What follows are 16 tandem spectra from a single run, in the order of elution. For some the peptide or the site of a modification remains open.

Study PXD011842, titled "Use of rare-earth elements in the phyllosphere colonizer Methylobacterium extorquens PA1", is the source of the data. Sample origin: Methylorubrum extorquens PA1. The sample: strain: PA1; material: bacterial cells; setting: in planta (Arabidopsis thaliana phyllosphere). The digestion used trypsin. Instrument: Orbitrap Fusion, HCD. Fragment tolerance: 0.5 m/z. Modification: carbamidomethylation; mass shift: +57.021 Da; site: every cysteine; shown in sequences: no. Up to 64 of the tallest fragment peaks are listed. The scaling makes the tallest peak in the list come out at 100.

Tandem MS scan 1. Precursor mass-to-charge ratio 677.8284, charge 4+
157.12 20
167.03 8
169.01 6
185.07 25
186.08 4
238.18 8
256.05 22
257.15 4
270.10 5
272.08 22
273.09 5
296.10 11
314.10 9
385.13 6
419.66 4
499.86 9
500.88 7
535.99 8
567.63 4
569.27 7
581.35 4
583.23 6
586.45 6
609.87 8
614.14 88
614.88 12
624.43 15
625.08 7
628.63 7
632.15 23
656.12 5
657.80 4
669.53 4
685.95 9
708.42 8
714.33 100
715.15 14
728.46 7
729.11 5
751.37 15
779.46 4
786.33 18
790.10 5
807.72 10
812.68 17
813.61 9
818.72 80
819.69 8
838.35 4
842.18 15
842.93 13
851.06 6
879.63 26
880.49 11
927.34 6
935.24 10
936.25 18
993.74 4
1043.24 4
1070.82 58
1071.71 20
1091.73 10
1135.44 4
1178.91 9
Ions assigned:
272.08	y2+ +PR
499.86	y8++
685.95	y11++ +DKE
807.72	y13++ +GW
851.06	y14++ +S
879.63	y15++ +G
936.25	y16++ +I
624.43	y16+++
993.74	y17++ +D
1070.82	y19++ +PG
714.33	y19+++
1178.91	y21++ +SE
786.33	y21+++
818.72	y22+++ +P
185.07	b2+ +SP
256.05	b3+ +A
569.27	b6+ +PSE
838.35	b9+ +PGD
167.03	b2-H2O+
238.18	b3-H2O+
157.12	a2+ or y1-H2O+
842.18	y23+++ or y14-H2O++
Rank 1: SPAPSEPGDIGSGWDKEKPSREEPR (98%)
Monoisotopic mass: 2707.2838 Da | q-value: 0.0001 | Source protein: Uncharacterized protein (TK0001_5205, A0A1P8QK16) | Order not shown by the fragments: S1-P2, S5-E6, P7-G8, G13-W14, D15-E17, K18-E23, P24-R25

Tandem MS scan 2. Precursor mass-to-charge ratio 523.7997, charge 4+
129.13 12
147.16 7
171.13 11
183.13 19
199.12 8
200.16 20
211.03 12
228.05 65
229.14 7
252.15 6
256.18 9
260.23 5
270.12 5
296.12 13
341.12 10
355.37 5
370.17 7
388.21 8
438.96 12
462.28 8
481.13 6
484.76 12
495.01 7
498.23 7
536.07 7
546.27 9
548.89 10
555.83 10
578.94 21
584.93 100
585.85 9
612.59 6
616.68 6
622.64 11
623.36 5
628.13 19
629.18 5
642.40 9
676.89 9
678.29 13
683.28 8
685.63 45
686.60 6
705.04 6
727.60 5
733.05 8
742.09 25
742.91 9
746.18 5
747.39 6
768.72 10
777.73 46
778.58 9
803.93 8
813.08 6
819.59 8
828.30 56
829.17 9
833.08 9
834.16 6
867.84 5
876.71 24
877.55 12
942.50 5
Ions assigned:
147.16	y1+ +K
260.23	y2+ +L
388.21	y3+ +K
252.15	y4++ +D
548.89	y9++
628.13	y11++ +SA
685.63	y12++ +D
742.09	y13++ +L
777.73	y14++ +A
828.30	y15++ +T
876.71	y16++ +P
228.05	b2+ +LN
341.12	b3+ +L
129.13	y1-H2O+
942.50	y8-NH3+
211.03	b2-NH3+
200.16	a2+
622.64	y17+++ or b12-H2O++
Rank 1: LNLPTALDSAHQSKLDKLK (99%)
Monoisotopic mass: 2091.1688 Da | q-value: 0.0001 | Source protein: DUF305 domain-containing protein (BK022_13360, A0A1S1P4R1) | Order not shown by the fragments: L1-N2, S9-A10, H11-L15

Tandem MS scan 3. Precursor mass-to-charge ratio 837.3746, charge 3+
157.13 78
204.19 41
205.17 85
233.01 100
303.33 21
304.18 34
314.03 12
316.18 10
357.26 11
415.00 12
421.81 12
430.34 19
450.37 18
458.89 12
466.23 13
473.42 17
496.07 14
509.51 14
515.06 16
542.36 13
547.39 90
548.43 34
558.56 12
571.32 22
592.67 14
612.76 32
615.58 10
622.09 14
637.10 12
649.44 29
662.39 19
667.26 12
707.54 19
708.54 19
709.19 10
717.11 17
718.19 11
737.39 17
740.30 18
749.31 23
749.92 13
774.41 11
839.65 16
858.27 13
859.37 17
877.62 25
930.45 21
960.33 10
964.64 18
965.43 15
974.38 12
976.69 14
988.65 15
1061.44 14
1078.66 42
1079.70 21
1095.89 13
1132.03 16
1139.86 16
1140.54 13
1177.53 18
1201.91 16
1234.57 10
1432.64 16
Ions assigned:
204.19	y2+ +GK
303.33	y3+ +V
450.37	y4+ +F
547.39	y5+ +P
662.39	y6+ +D
749.31	y7+ +S
877.62	y8+ +Q
964.64	y9+ +S
1078.66	y10+ +N
1177.53	y11+ +V
1234.57	y12+ +G
1139.86	y22++
233.01	b2+ +TM
304.18	b3+ +A
667.26	b13++
1432.64	b14+ +V
717.11	b14++
357.26	b4-H2O+
205.17	a2+
930.45	a9+
548.43	y5+ 13C
1079.70	y10+ 13C
Rank 1: TMAAGEHPYGCTGVNSQSDPFVGK (99%)
Monoisotopic mass: 2509.1002 Da | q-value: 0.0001 | Order not shown by the fragments: T1-M2, A4-T12, G23-K24

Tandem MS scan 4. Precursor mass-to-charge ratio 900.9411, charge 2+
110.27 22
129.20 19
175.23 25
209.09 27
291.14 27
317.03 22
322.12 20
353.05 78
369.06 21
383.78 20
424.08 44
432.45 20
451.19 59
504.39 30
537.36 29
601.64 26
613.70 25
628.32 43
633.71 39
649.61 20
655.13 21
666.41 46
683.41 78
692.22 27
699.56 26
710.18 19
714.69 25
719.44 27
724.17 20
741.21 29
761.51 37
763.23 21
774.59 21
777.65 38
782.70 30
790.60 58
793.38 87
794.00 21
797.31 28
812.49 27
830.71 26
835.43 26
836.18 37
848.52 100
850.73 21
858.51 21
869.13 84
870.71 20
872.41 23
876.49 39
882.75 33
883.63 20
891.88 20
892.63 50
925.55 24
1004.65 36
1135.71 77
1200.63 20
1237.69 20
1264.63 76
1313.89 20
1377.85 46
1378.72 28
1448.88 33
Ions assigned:
175.23	y1+ +R
451.19	y3+ +M(ox)E
692.22	y5+ +QI
876.49	y7+ +AL
1004.65	y8+ +Q
1135.71	y9+ +M
1264.63	y10+ +E
1377.85	y11+ +L
1448.88	y12+ +A
793.38	y13++ +H
353.05	b3+ +NTH
424.08	b4+ +A
537.36	b5+ +L
666.41	b6+ +E
797.31	b7+ +M
925.55	b8+ +Q
1237.69	b11+ +ALQ
858.51	y7-H2O+
891.88	parent-H2O++
110.27	imm(H)
1378.72	y11+ 13C
Rank 1: NTHALEMQALQIM(ox)ER (99%)
Monoisotopic mass: 1799.8658 Da | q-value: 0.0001 | Order not shown by the fragments: N1-T2, A9-L10, M13-E14

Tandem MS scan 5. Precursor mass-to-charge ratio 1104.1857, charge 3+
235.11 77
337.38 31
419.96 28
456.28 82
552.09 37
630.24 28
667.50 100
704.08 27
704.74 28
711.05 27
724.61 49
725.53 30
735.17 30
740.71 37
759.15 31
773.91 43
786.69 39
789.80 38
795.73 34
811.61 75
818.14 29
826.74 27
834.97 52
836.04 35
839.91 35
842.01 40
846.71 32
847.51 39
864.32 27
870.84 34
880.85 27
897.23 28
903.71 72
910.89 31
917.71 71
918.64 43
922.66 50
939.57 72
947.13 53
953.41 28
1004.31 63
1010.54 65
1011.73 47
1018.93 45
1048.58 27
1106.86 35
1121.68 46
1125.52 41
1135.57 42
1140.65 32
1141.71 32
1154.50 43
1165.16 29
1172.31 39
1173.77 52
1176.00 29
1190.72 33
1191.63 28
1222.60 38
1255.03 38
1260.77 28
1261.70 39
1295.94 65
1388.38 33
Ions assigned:
456.28	y4+
667.50	y6+ +PN
724.61	y7+ +G
811.61	y8+ +S
939.57	y9+ +Q
1010.54	y10+ +A
1173.77	y11+ +Y
1260.77	y12+ +S
847.51	y16++
1255.03	y23++
235.11	a2+
953.41	b17-H2O++ or b17-NH3++
725.53	y7+ 13C
1011.73	y10+ 13C
Rank 1: VYGQQQVM(ox)AHQMSISM(ox)AQSYAQSGPNPALR (35%); else VYGQQQVMAHQM(ox)SISM(ox)AQSYAQSGPNPALR (30%); else VYGQQQVM(ox)AHQM(ox)SISMAQSYAQSGPNPALR (25%)
Source protein: DUF305 domain-containing protein (BK022_10350, A0A1S1P4X6)

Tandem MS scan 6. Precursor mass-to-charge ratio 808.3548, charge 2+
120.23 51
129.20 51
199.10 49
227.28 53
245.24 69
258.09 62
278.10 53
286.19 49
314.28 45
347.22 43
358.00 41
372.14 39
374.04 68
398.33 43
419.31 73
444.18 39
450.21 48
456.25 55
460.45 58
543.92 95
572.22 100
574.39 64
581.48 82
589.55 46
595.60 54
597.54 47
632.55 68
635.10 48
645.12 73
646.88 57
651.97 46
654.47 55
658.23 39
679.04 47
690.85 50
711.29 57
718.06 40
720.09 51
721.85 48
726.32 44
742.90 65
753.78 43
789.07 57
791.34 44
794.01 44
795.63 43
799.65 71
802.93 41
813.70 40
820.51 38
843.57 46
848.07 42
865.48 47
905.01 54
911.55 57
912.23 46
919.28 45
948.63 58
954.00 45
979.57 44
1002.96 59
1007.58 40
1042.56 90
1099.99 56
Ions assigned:
278.10	y2+ +MK
450.21	y4+ +TA
597.54	y5+ +M(ox)
911.55	y8+ +NTV
1042.56	y9+ +M
574.39	b5+
129.20	y1-H2O+
799.65	parent-H2O++
Rank 1: ISDEEMNTVM(ox)TAMK (75%); else ISDEEM(ox)NTVMTAMK (10%)

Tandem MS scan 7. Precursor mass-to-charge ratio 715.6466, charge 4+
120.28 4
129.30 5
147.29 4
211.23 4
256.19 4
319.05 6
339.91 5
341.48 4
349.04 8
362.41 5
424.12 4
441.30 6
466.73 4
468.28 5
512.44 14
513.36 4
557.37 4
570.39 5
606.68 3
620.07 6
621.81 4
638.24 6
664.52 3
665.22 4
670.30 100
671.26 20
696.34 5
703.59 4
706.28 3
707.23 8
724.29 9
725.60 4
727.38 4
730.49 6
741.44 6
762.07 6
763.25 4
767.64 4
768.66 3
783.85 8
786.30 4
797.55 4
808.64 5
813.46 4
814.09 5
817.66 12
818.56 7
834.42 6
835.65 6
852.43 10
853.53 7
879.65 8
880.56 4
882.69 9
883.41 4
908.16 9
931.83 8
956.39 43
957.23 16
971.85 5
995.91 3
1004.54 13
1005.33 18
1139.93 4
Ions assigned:
147.29	y1+ +K
797.55	y8+
1139.93	y11+ +DKV
956.39	y19++
1004.54	y20++ +P
670.30	y20+++
783.85	y23+++ +PDQ
441.30	b4+
512.44	b5+ +A
724.29	b7+ +PD
852.43	b8+ +Q
834.42	b8-H2O+
120.28	imm(F)
513.36	b5+ 13C
853.53	b8+ 13C
Rank 1: TPIEAPDQPPGSFANVVDKVKPGVVAVK (90%)
Monoisotopic mass: 2858.5542 Da | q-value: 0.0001 | Order not shown by the fragments: T1-E4, P6-D7, P10-V17, D18-V20, K21-V27

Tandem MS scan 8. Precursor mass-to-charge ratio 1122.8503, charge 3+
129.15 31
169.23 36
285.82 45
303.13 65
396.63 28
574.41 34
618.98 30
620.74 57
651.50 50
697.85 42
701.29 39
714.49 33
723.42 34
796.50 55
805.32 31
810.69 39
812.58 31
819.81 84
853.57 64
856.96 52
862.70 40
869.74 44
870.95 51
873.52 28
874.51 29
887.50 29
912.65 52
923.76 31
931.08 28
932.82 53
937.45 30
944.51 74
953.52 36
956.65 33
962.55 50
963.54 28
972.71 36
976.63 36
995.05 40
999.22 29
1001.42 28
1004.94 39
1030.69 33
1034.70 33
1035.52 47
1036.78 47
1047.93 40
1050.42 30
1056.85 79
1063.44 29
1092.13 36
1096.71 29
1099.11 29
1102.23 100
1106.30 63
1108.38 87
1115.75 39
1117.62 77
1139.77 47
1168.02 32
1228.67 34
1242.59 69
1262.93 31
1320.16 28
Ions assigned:
303.13	y3+ +GAR
723.42	y7+
999.22	y9+ +LY
1242.59	y11+ +KD
870.95	y15++
887.50	b14++
931.08	b15++ +S
1063.44	b17++ +TY
Rank 1: TVYGDHERFEQTYFSTYKDLYFTGDGAR (90%)
Monoisotopic mass: 3365.5265 Da | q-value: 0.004 | Source protein: Acetyl-coenzyme A synthetase (acsA, A9W5V0) | Order not shown by the fragments: T1-Y13, T16-Y17, K18-D19, L20-Y21, F22-D25, G26-R28

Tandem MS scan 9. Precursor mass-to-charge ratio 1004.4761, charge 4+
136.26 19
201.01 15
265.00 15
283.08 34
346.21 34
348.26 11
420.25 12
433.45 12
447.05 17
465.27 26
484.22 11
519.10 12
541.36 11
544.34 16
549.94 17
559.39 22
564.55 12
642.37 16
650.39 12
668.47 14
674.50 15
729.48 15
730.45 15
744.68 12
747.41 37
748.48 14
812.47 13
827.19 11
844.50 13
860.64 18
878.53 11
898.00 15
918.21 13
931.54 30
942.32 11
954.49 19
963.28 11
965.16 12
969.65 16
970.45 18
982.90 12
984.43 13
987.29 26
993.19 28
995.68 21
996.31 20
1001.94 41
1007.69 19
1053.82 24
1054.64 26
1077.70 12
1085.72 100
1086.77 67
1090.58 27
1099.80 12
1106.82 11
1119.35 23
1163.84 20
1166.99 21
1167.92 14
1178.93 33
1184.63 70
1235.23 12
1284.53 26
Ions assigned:
559.39	y5+
674.50	y6+ +D
931.54	y8+ +AW
812.47	y15++
1001.94	y19++
1085.72	y21++ +PA
1166.99	y22++ +Y
1090.58	y31+++
1184.63	y34+++ +PGQ
465.27	b4+
747.41	b7+ +PGQ
844.50	b8+ +P
541.36	y5-H2O+
346.21	b3-H2O+
544.34	b5-H2O+
729.48	b7-H2O+
1007.69	b19++ or b9+
136.26	imm(Y)
748.48	b7+ 13C
Rank 1: VTYTPGQPYVGATLSM(ox)YPAPGSHGGM(ox)GNFIAWDNLQGK (90%)
Monoisotopic mass: 4013.8717 Da | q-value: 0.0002 | Order not shown by the fragments: V1-T4, P5-Q7, Y9-M16, P18-A19, P20-H23, G24-I30, A31-W32, N34-K38

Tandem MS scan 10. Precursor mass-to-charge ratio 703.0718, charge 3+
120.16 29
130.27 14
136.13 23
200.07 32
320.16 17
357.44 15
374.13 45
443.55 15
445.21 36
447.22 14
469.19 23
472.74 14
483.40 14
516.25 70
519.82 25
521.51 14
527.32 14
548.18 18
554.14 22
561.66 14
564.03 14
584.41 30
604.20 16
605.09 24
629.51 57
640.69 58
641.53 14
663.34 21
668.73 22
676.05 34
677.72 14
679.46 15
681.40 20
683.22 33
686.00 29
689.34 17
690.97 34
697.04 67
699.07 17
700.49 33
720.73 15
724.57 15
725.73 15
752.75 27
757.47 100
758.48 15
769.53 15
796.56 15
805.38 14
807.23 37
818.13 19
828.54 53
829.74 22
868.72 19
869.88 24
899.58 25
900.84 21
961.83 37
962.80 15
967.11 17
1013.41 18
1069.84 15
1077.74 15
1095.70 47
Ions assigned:
374.13	y4+
445.21	y5+ +A
516.25	y6+ +A
629.51	y7+ +I
700.49	y8+ +A
757.47	y9+ +G
828.54	y10+ +A
899.58	y11+ +A
519.82	b13++
1095.70	b14+ +G
605.09	b15++ +L
640.69	b16++ +A
676.05	b17++ +A
796.56	b20++ +GAI
967.11	b25++
200.07	a3+
769.53	a10+
697.04	parent-H2O+++
758.48	y9+ 13C
829.74	y10+ 13C
Rank 1: GIGTGAAVGLGIAGLAAGAIAAGAAR (90%)
Monoisotopic mass: 2106.1909 Da | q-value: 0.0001 | Source protein: Transmembrane protein (BK022_02320, A0A1S1P9T5) | Order not shown by the fragments: G1-A13, G23-A25

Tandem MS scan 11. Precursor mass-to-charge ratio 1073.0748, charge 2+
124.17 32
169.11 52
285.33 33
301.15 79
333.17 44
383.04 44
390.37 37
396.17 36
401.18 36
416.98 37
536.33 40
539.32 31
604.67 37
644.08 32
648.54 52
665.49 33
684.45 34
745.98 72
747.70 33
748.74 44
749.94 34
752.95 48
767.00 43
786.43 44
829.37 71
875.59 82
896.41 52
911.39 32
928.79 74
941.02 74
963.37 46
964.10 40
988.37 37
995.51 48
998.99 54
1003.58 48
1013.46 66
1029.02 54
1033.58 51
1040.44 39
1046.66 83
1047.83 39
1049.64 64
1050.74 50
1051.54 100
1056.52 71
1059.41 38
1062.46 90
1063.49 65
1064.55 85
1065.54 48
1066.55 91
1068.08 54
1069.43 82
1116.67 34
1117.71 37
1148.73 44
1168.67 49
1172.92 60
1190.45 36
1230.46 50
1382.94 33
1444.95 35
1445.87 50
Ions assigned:
333.17	y3+ +VSK
648.54	y6+ +SEV
988.37	y9+ +QIV
1116.67	y10+ +Q
1444.95	y13+ +TNI
301.15	b3+ +QGD
Rank 1: QGDVSTLTNIQQIVSEVVSK (90%)
Monoisotopic mass: 2144.1325 Da | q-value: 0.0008 | Order not shown by the fragments: Q1-D3, V4-L7, T8-I10, Q12-V14, S15-V17, V18-K20

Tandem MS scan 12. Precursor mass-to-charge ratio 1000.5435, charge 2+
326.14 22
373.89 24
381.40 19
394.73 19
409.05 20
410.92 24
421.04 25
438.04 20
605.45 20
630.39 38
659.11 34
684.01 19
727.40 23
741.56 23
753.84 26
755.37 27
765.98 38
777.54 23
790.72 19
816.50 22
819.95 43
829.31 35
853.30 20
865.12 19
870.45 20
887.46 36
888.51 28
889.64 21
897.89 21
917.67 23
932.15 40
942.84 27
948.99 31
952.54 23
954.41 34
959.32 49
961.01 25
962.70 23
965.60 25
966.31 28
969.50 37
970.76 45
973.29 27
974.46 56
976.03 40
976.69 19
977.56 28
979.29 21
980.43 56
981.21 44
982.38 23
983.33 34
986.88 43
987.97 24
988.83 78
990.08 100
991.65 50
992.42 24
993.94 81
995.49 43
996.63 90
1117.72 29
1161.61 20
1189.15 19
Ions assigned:
630.39	y6+
816.50	y8+ +AD
887.46	y9+ +A
988.83	y10+ +T
1117.72	y11+ +E
753.84	y14++ +M(ox)EI
381.40	b4+
727.40	y7-H2O+
870.45	y9-NH3+
991.65	parent-H2O++
Rank 1: LLGPLM(ox)EIETAADLTGLAR (90%)
Monoisotopic mass: 1999.0660 Da | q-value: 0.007 | Order not shown by the fragments: L1-P4, M6-I8, A12-D13, L14-R19

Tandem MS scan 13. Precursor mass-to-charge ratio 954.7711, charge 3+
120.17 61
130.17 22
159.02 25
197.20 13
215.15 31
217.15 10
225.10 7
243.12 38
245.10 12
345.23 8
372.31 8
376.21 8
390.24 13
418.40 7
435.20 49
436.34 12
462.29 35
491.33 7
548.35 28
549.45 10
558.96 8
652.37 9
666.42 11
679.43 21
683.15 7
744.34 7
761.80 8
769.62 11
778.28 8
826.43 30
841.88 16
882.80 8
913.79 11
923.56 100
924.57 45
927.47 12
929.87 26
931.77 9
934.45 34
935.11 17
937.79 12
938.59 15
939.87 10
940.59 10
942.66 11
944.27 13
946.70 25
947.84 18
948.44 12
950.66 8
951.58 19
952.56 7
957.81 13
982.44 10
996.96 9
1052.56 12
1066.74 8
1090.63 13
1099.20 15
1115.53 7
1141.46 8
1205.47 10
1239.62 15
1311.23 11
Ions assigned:
435.20	y3+ +PYR
548.35	y4+ +L
679.43	y5+ +M
826.43	y6+ +F
923.56	y7+ +P
462.29	y7++
1052.56	y8+ +E
243.12	b2+ +EL
390.24	b3+ +F
225.10	b2-H2O+
215.15	a2+
120.17	imm(F)
159.02	imm(W)
436.34	y3+ 13C
549.45	y4+ 13C
924.57	y7+ 13C
Rank 1: ELFFM(ox)GINHICMDWEPFMLPYR (80%); else ELFFMGINHICM(ox)DWEPFMLPYR (10%)

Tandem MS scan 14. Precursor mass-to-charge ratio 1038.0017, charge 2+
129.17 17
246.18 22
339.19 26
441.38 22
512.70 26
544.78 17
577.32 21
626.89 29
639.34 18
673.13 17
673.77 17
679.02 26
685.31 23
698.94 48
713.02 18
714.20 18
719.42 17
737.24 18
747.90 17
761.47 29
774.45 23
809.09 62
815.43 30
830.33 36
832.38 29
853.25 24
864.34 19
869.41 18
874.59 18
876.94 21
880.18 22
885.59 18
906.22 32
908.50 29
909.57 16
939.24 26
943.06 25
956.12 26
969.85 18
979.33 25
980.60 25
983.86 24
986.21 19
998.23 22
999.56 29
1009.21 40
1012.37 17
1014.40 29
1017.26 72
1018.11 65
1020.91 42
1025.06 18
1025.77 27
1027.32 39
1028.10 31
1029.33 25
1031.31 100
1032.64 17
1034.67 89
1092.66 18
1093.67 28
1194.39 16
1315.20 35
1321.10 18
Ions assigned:
246.18	y2+ +AR
577.32	y5+ +SED
761.47	y7+ +LA
908.50	y8+ +F
979.33	y9+ +A
1092.66	y10+ +I
129.17	b2+ +GA
909.57	y8+ 13C
Rank 1: GAEPDEVADVIAFLASEDAR (90%)
Monoisotopic mass: 2073.9855 Da | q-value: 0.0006 | Source protein: SDR family oxidoreductase (KEC54_07635, A0AAX3WIL1) | Order not shown by the fragments: G1-A2, E3-V10, L14-A15, S16-D18, A19-R20

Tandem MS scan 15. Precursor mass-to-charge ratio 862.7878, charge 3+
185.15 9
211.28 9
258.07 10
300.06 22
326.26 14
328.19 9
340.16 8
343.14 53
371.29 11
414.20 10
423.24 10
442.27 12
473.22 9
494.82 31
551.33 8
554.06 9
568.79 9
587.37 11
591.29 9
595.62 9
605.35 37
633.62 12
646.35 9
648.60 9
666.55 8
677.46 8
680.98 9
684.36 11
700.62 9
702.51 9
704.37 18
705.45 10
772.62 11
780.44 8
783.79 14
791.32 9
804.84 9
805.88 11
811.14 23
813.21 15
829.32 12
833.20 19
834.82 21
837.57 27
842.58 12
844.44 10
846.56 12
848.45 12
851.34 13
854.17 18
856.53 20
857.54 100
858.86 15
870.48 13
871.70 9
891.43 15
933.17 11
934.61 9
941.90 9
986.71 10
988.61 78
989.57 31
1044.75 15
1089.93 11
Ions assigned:
343.14	y3+ +PAR
891.43	y8+
988.61	y9+ +P
494.82	y9++
551.33	y10++ +L
772.62	y14++
371.29	b4+
442.27	b5+ +A
605.35	b6+ +Y
704.37	b7+ +V
848.45	b16++
414.20	a5+
705.45	b7+ 13C
989.57	y9+ 13C
Rank 1: ADLAAYVPELTIIDLPSFQADPAR (98%)
Monoisotopic mass: 2585.3377 Da | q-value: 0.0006 | Source protein: Phosphoenolpyruvate carboxykinase (ATP) (pckA, A9W382) | Order not shown by the fragments: A1-A4, P8-L10, T11-D14, S17-D21, P22-R24

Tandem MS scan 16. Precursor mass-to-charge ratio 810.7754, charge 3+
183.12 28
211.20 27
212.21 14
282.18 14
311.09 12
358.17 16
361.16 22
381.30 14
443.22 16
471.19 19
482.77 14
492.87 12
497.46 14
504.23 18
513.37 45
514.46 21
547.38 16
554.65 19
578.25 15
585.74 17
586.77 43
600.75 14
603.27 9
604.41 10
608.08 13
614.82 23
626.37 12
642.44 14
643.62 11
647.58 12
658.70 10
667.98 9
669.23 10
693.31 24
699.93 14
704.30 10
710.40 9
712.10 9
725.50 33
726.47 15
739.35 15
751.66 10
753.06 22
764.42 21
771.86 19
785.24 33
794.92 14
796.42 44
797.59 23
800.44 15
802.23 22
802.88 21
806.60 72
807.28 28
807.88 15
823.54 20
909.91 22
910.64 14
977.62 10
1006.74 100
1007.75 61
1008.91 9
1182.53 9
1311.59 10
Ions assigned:
513.37	y4+
626.37	y5+ +I
725.50	y6+ +V
796.42	y7+ +A
1006.74	y9+ +PL
1311.59	b12+
358.17	b4-H2O+
471.19	b5-H2O+
647.58	b12-H2O++
514.46	y4+ 13C
726.47	y6+ 13C
797.59	y7+ 13C
1007.75	y9+ 13C
Rank 1: AGCSIPYMGFNLIPLAVIPQIR (90%)
Monoisotopic mass: 2429.2963 Da | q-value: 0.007 | Source protein: Adenine deaminase (ade, A0AAX3WAQ3) | Order not shown by the fragments: A1-L12, P14-L15, P19-R22